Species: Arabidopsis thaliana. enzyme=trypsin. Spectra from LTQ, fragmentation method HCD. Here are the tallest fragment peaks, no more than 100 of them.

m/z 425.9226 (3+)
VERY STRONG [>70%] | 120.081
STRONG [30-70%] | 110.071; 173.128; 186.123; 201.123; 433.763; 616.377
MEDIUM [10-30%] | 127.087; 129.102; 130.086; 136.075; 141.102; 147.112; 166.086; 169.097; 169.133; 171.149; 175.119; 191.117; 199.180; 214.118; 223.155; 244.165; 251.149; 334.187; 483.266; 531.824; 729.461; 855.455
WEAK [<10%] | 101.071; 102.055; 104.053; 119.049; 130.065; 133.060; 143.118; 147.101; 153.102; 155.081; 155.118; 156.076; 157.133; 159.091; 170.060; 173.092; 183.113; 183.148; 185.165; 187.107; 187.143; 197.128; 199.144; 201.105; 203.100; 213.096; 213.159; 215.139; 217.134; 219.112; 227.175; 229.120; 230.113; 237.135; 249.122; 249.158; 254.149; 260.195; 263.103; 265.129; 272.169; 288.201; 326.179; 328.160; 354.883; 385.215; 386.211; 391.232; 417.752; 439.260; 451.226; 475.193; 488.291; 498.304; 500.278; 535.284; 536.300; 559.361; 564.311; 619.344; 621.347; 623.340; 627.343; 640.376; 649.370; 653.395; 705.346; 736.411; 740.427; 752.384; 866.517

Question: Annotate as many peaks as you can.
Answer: y1 = 175.119; y2 = 288.201; y5 = 559.361; y6 = 616.377; y7 = 729.461; y8 = 866.517; y8^2+ = 433.763; y10^2+ = 531.824; y10^3+ = 354.883; b2 = 214.118; a2 = 186.123; int(PVH) = 334.187; imm(H) = 110.071

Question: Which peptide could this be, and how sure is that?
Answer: NVPVHIGGTLIR
Est. probability: 0.99